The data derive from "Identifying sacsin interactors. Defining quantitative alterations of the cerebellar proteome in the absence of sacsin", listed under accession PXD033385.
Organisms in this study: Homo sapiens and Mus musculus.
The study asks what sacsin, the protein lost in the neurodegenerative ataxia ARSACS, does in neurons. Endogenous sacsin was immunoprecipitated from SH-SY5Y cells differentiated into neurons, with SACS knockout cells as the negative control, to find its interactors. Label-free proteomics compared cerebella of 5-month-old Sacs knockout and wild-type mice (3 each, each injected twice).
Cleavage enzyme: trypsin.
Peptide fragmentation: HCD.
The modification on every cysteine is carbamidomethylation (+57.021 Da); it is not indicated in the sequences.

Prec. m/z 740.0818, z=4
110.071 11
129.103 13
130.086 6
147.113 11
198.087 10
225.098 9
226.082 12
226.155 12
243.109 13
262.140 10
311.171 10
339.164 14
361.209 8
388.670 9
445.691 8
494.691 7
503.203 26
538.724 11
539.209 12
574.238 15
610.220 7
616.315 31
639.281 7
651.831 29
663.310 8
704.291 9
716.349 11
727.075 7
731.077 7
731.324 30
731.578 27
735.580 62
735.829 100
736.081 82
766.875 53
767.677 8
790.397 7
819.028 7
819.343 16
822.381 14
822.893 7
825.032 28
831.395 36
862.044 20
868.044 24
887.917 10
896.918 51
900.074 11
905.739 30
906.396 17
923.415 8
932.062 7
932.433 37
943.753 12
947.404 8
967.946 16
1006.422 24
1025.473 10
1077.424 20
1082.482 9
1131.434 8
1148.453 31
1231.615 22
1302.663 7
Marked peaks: 110.071: imm H, 129.103: y1-H2O, 130.086: y1-NH3, 147.113: y1, 225.098: b2-H2O, 226.082: b2-NH3, 226.155: internal PK, 243.109: b2, 262.140: y2, 339.164: b3-NH3, 361.209: y3, 388.670: b7-H2O^2, 445.691: b8-H2O^2, 503.203: b9-H2O^2, 538.724: b10-H2O^2, 539.209: b10-NH3^2, 574.238: b11-H2O^2, 616.315: y11^2, 639.281: b6-H2O, 651.831: y12^2, 704.291: b13-H2O^2, 716.349: y13^2, 735.580: precursor-H2O^4, 735.829: precursor-NH3^4, 736.081: precursor-NH3^4 isotope, 766.875: y14^2, 767.677: y21^3, 790.397: y7, 822.381: y15-H2O^2, 822.893: y15-NH3^2, 825.032: y23^3, 831.395: y15^2, 868.044: y24^3, 887.917: y16-H2O^2, 896.918: y16^2, 905.739: y25^3, 932.433: y17^2, 943.753: y26^3, 967.946: y18^2, 1025.473: y19^2, 1077.424: b10-NH3, 1082.482: y20^2, 1148.453: b11-NH3, 1231.615: y11, 1302.663: y12
Top candidate: QNLEGDHNDAAMETEAPKSEGKEDVDK (very high, 99%)
Chemical formula: C119H189N35O51S; Monoisotopic mass: 2956.2992 Da; Precursor mass error: -0.4 ppm; Matched intensity: 80%; Bonds covered: 19 of 26; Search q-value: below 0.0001; Neutral mass: 2956.298 Da; Order taken from the database: G5-D6, P17-E20, G21-D24